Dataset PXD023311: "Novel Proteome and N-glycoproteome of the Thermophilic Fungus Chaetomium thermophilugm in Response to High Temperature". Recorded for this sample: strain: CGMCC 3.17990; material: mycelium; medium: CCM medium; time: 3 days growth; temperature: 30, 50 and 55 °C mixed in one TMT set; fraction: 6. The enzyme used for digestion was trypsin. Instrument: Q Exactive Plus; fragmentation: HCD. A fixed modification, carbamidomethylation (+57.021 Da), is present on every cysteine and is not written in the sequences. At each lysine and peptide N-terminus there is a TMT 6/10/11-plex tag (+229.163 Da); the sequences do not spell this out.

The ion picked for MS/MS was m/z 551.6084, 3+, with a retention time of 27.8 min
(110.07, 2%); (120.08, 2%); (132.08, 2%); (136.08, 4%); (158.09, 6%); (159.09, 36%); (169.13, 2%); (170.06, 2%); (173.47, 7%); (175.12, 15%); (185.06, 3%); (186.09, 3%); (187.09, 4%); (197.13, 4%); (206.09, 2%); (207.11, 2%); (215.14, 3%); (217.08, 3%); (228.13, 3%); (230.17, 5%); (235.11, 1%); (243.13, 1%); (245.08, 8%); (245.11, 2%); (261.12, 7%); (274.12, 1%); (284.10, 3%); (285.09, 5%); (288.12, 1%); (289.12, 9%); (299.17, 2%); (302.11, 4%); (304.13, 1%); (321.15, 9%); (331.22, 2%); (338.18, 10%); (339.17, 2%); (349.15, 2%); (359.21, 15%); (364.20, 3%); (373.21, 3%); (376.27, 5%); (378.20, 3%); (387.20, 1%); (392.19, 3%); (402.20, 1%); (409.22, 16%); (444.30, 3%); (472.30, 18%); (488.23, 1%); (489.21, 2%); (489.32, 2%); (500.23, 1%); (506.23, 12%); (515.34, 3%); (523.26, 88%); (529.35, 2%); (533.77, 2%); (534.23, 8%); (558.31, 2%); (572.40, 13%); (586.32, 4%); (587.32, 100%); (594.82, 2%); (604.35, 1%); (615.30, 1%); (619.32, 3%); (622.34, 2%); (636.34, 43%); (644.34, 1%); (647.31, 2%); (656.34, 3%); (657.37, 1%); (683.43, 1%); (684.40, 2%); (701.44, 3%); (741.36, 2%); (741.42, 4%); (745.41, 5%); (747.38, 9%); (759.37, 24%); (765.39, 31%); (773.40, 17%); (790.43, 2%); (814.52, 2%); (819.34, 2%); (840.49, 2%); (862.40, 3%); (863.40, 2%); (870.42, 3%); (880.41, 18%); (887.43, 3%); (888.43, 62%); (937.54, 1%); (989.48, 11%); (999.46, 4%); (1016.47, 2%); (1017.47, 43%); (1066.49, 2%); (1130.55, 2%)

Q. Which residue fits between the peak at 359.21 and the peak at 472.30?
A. The gap amounts to 113.09; the matching residue is leucine or isoleucine (L/I) at residue mass 113.08.

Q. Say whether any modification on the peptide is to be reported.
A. No modifications to list.

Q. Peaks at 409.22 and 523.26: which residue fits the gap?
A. Observed difference: 114.04. Matching residue: asparagine (N). Residue mass: 114.04.

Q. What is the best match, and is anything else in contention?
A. EIDWDEINAYR
Certainty: 99%

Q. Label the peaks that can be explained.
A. 175.12 (y1), 338.18 (y2), 409.22 (y3), 523.26 (y4), 636.34 (y5), 765.39 (y6), 880.41 (y7), 1066.49 (y8), 359.21 (b1), 472.30 (b2), 587.32 (b3), 773.40 (b4), 888.43 (b5), 1017.47 (b6), 1130.55 (b7), 158.09 (y1-NH3), 321.15 (y2-NH3), 392.19 (y3-NH3), 506.23 (y4-NH3), 619.32 (y5-NH3), 747.38 (y6-H2O), 862.40 (y7-H2O), 870.42 (b5-H2O), 999.46 (b6-H2O), 331.22 (a1), 444.30 (a2), 745.41 (a4), 989.48 (a6), 186.09 (NA internal), 207.11 (AY-CO internal), 215.14 (EI-CO internal), 217.08 (DE-CO internal), 228.13 (IN internal), 235.11 (AY internal), 243.13 (EI internal), 245.08 (DE internal), 274.12 (DW-CO internal), 299.17 (INA internal), 302.11 (DW internal), 349.15 (NAY internal), 136.08 (imm(Y)), 159.09 (imm(W)), 230.17 (whole tag)